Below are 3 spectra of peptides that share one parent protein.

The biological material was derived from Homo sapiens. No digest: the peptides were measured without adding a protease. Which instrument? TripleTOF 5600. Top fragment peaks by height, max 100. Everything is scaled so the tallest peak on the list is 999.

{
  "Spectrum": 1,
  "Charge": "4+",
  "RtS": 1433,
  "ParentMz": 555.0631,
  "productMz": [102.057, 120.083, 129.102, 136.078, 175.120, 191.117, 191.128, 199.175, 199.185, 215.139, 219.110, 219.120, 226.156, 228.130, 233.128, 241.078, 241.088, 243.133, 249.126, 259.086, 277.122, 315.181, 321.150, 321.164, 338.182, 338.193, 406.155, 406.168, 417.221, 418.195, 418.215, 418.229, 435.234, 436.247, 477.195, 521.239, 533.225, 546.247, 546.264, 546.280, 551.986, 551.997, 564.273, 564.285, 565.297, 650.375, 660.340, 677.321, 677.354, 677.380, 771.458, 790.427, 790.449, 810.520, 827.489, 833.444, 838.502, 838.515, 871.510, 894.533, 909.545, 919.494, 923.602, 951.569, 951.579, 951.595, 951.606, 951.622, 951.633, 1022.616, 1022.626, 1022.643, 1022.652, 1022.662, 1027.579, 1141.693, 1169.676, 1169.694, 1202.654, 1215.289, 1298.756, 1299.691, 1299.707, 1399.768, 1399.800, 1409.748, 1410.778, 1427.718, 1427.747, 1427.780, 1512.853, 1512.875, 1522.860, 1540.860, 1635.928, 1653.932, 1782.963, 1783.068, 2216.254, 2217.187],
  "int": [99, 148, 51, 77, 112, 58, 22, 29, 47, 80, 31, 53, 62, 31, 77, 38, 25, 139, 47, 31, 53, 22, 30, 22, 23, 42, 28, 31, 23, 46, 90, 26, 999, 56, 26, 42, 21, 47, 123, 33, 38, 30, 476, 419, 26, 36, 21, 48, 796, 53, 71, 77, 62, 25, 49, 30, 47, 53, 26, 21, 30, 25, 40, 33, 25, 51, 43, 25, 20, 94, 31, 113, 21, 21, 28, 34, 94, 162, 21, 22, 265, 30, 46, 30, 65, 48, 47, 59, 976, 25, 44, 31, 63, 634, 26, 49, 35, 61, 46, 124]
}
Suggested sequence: KPKKENIIAFEEIIEPYR (firm)
Peak labels: 120.08: F immonium, 136.08: Y immonium, 175.12: y1, 215.14: int(EI-CO), 226.16: b2, 243.13: int(EI), 321.15: y2-NH3, 338.18: y2, 417.22: y3-H2O, 418.22: y3-NH3, 435.23: y3, 477.20: int(AFEE), 546.26: y4-H2O, 551.99: b14 3+, 564.27: y4, 660.34: y5-NH3, 677.35: y5, 790.45: y6, 810.52: a7, 827.49: b14 2+, 838.52: b7, 919.49: y7, 923.60: a8, 951.60: b8, 1022.64: b9, 1169.69: b10, 1298.76: b11, 1399.80: a12, 1410.78: b12-NH3, 1427.78: b12, 1512.88: a13, 1522.86: b13-H2O, 1540.86: b13, 1635.93: b14-H2O, 1653.93: b14

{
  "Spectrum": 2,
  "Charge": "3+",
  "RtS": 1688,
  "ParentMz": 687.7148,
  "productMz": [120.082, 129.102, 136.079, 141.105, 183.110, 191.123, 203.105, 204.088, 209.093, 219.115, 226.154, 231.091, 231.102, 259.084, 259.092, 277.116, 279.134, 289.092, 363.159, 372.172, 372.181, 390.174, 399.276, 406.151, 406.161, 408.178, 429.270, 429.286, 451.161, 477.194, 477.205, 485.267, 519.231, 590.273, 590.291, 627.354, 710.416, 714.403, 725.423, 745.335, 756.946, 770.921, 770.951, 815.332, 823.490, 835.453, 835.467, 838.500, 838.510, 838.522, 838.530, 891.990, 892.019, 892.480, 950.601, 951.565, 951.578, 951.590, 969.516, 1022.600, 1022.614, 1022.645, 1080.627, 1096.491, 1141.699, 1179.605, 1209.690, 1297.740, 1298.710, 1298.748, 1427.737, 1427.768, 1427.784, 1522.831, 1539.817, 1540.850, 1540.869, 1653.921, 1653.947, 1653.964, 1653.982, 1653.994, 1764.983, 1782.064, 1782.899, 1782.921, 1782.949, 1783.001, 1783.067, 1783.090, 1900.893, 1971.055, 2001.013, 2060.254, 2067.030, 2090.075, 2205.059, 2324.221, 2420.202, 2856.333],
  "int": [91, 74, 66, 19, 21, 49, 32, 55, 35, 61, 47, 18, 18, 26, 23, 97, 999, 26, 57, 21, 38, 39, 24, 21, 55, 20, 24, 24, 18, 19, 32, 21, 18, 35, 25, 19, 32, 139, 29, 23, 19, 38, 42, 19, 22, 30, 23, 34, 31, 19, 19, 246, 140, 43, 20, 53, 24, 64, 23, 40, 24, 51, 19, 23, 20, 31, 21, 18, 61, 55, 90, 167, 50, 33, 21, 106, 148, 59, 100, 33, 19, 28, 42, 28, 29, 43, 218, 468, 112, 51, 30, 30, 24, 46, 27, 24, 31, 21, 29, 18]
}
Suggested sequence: KPKKENIIAFEEIIEPY (firm)
Peak labels: 120.08: F immonium, 219.12: int(AF), 226.15: b2, 259.09: int(EE), 277.12: int(FE), 279.13: y2, 406.16: int(FEE), 408.18: y3, 710.42: int(PKKENI), 714.40: b12 2+, 725.42: b6, 770.95: b13 2+, 838.51: b7, 891.99: b15 2+, 951.59: b8, 1022.65: b9, 1298.75: b11, 1427.78: b12, 1540.87: b13, 1653.96: b14, 1764.98: b15-H2O, 1783.00: b15

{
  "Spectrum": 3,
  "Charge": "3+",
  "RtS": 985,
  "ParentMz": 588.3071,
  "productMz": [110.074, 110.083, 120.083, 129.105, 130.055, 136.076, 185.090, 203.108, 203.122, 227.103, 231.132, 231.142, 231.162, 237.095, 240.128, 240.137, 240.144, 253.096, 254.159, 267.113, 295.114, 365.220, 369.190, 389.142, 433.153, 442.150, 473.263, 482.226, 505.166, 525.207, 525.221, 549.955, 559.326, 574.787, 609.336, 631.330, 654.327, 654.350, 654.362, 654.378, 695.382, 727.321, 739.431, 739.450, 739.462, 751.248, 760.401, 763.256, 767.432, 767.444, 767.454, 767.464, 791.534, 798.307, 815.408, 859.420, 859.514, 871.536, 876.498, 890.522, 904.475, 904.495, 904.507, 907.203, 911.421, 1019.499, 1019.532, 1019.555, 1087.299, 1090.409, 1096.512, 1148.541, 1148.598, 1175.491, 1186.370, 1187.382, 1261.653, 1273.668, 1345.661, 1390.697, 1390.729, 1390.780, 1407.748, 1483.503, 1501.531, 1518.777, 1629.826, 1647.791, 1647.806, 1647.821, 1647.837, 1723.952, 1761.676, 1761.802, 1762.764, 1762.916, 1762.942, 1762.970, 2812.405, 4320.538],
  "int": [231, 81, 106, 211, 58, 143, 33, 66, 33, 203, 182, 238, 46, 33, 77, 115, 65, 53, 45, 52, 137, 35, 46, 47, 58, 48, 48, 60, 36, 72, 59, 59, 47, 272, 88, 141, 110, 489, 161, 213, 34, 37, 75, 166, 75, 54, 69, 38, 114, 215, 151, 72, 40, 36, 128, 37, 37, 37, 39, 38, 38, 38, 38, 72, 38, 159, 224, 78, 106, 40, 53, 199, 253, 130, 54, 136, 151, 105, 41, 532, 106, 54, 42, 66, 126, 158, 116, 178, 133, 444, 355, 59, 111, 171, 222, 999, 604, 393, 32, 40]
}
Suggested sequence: RPSLAELHDELEKEP (firm)
Peak labels: 110.07: H immonium, 227.10: y2-H2O, 254.16: b2, 574.79: b10 2+, 631.33: b11 2+, 654.36: b6, 739.45: a7, 767.44: b7, 815.41: b14-H2O 2+, 859.42: y7, 904.50: b8, 1019.53: b9, 1261.65: b11, 1390.70: b12, 1518.78: b13, 1629.83: b14-H2O, 1647.84: b14

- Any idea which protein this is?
  Solute carrier family 12 member 2 (SLC12A2, P55011).

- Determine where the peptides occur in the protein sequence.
  RPSLAELHDELEKEP (240-254), KPKKENIIAFEEIIEPY (1095-1111), KPKKENIIAFEEIIEPYR (1095-1112).

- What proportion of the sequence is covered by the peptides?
  The covered part amounts to 33 of 1212 residues (3%).